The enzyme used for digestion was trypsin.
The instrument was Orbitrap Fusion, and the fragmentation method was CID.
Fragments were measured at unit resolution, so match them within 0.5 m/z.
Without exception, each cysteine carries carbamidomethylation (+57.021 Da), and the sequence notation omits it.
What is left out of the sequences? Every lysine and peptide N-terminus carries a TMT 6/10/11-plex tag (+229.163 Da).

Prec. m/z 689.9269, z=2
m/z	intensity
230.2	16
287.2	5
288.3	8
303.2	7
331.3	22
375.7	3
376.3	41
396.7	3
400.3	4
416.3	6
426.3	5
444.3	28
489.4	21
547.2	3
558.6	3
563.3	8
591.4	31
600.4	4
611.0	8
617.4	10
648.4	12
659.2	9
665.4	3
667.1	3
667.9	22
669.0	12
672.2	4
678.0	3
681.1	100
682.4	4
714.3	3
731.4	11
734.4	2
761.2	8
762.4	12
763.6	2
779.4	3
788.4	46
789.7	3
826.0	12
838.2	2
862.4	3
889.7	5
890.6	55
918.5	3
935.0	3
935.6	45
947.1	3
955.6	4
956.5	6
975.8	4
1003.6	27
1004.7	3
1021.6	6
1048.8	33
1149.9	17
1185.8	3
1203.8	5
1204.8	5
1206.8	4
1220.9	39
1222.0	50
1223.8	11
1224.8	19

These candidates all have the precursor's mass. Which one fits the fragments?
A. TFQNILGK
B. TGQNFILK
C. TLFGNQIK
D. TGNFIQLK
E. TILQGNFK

C, which is TLFGNQIK.

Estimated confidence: 99%
Ion assignments: 303.2 a1, 331.3 b1, 376.3 y1, 416.3 a2, 426.3 b2-H2O, 444.3 b2, 489.4 y2, 563.3 a3, 591.4 b3, 600.4 y3-NH3, 617.4 y3, 648.4 b4, 681.1 precursor-H2O^2, 731.4 y4, 734.4 a5, 762.4 b5, 763.6 b5 13C, 788.4 y5, 890.6 b6, 918.5 y6-NH3, 935.6 y6, 1003.6 b7, 1004.7 b7 13C, 1048.8 y7